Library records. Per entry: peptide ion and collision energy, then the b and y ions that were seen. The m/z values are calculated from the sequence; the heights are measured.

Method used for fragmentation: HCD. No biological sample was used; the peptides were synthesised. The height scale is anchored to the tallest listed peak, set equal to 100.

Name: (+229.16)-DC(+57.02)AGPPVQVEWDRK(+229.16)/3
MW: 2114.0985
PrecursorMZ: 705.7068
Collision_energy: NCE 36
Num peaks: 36
266.692 63 y2++
324.206 2 y3++
345.197 29 b1
376.276 32 y1
417.245 26 y4++
481.766 5 y5++
505.228 20 b2
531.301 3 y6++
532.377 17 y2
576.265 18 b3
595.330 5 y7++
633.286 100 b4
644.864 1 y8++
647.404 5 y3
693.391 9 y9++
730.339 11 b5
741.917 42 y10++
770.428 31 y11++
805.946 15 y12++
827.392 2 b6
833.483 10 y4
870.422 6 b13++
885.962 35 y13++
926.460 27 b7
962.526 11 y5
1054.519 18 b8
1061.594 11 y6
1153.587 6 b9
1189.653 12 y7
1282.630 11 b10
1288.721 4 y8
1385.774 14 y9
1468.709 1 b11
1482.827 6 y10
1539.848 5 y11
1583.736 8 b12

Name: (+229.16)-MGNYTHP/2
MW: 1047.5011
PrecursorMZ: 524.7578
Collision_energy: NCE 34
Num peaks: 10
116.071 17 y1
253.130 12 y2
354.177 2 y3
361.211 4 b1
418.232 3 b2
467.226 27 b6++
532.275 27 b3
695.338 46 b4
796.386 100 b5
933.445 6 b6

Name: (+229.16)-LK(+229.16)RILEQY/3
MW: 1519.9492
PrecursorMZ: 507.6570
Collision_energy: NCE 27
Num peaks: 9
182.081 83 y1
310.140 17 y2
350.760 6 b2++
428.810 14 b3++
485.352 11 b4++
541.894 20 b5++
589.858 14 y7++
606.416 91 b6++
670.445 100 b7++

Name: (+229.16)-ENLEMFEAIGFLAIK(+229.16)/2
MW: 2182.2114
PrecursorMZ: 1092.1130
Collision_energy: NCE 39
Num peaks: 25
359.213 36 b1
376.276 83 y1
473.256 55 b2
489.360 43 y2
560.397 39 y3
586.340 37 b3
673.481 21 y4
715.382 100 b4
820.549 10 y5
846.423 65 b5
877.571 33 y6
990.655 10 y7
993.491 35 b6
1061.692 12 y8
1122.534 64 b7
1190.735 7 y9
1193.571 56 b8
1306.655 18 b9
1337.803 6 y10
1363.677 19 b10
1468.844 4 y11
1510.745 9 b11
1597.886 2 y12
1623.829 2 b12
1694.866 2 b13

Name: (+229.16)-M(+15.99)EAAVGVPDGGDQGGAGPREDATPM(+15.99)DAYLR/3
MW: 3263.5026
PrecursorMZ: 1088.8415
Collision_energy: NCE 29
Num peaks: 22
175.119 22 y1
377.206 11 b1
506.248 17 b2
522.303 100 y4
577.285 11 b3
648.322 22 b4
747.391 22 b5
804.412 22 b6
868.407 6 y16++
881.419 6 y7
903.481 44 b7
960.947 61 y18++
1053.503 44 y9
1075.482 78 y21++
1106.510 22 b21++
1115.560 39 b9
1181.522 22 y23++
1192.553 6 b23++
1259.567 11 y25++
1309.101 17 y26++
1344.630 33 b12
1372.110 11 b26++

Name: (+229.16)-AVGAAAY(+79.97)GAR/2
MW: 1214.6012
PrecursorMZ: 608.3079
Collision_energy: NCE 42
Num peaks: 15
175.119 100 y1
246.156 10 y2
301.207 65 b1
303.178 8 y3
400.276 23 b2
457.297 16 b3
528.334 27 b4
599.371 38 b5
670.409 40 b6
688.281 10 y6
759.319 12 y7
816.340 36 y8
913.438 9 b7
915.408 12 y9
970.460 11 b8